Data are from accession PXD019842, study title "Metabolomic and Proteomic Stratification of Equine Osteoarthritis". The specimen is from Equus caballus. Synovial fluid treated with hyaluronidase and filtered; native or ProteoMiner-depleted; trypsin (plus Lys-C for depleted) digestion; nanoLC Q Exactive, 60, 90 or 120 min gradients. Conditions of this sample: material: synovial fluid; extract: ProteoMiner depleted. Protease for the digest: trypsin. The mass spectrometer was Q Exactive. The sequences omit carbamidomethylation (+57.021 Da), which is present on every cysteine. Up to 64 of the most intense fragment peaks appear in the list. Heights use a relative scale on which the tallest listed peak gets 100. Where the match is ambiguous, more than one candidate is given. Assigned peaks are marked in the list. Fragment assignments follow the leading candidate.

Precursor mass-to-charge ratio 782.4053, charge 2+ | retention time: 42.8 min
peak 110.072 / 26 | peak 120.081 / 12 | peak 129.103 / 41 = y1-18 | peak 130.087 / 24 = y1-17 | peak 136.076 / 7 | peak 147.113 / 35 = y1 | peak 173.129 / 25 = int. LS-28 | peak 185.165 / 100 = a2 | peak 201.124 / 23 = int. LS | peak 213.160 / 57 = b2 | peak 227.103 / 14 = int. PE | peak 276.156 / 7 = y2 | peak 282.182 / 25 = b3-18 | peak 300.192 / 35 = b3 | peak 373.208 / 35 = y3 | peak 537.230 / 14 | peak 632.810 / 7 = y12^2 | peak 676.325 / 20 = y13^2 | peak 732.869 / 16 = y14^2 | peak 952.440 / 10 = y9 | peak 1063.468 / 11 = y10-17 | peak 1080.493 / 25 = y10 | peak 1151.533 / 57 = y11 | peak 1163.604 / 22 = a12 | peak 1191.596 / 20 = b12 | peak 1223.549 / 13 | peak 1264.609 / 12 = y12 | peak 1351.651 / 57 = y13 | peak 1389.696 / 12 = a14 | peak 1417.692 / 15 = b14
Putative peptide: VLSLAQEQVGGSPEK plus a sodium ion in place of a proton (+21.982 Da), site not determined, probability 0.90
Measured neutral mass: 1562.796 Da